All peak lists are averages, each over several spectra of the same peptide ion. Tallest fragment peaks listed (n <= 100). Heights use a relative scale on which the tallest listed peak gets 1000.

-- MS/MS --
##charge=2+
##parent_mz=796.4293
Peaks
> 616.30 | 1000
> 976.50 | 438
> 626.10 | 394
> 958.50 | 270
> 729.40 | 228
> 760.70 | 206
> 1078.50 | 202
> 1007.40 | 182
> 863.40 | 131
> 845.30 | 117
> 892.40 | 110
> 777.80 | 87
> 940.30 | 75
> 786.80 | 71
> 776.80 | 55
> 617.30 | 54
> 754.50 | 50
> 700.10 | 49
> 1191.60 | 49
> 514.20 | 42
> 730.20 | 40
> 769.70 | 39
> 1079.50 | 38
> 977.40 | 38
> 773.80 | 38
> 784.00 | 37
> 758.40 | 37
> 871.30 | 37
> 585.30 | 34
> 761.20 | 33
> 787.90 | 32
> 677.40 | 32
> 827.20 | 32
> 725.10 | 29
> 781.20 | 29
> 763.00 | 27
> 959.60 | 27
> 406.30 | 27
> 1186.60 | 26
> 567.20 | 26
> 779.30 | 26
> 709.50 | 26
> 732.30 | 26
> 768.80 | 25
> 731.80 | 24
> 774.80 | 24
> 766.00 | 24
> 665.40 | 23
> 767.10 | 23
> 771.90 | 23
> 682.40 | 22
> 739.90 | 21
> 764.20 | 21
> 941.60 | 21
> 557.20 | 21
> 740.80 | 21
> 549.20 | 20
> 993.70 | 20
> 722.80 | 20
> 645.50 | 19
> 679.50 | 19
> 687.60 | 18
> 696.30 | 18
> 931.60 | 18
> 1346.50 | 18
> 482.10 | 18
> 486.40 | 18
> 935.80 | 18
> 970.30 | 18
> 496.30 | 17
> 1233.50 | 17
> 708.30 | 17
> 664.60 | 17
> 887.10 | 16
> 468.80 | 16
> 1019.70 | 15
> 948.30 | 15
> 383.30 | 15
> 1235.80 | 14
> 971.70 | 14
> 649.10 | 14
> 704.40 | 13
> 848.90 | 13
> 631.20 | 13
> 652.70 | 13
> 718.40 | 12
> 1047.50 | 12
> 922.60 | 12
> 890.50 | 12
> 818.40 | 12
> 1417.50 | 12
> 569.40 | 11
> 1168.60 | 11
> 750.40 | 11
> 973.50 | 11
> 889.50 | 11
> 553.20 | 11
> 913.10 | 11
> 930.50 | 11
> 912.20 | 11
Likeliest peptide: LSSLLADYIPLC(+57.02)AR
Confidence: 99%
Other contenders: -
PTMs: carbamidomethylation on C12; Matched intensity: 55%; Backbone bonds with an ion: 8 of 13; Source protein: Uncharacterized protein C14C4.04 (SPAC14C4.04, O13711); Species: Schizosaccharomyces pombe
Explained peaks:
514.20 → b(5)
585.30 → b(6)
616.30 → y(5)
617.30 → y(5) iso1
682.40 → b(7)-H2O
729.40 → y(6)
739.90 → y(13)++
845.30 → b(8)-H2O
863.40 → b(8)
892.40 → y(7)
958.50 → b(9)-H2O
959.60 → b(9)-H2O iso1
976.50 → b(9)
977.40 → b(9) iso1
1007.40 → y(8)
1078.50 → y(9)
1079.50 → y(9) iso1
1186.60 → b(11)
1191.60 → y(10)

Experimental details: The analysed material came from Schizosaccharomyces pombe. Frag. method: CID. Fragment tolerance: 0.5 m/z.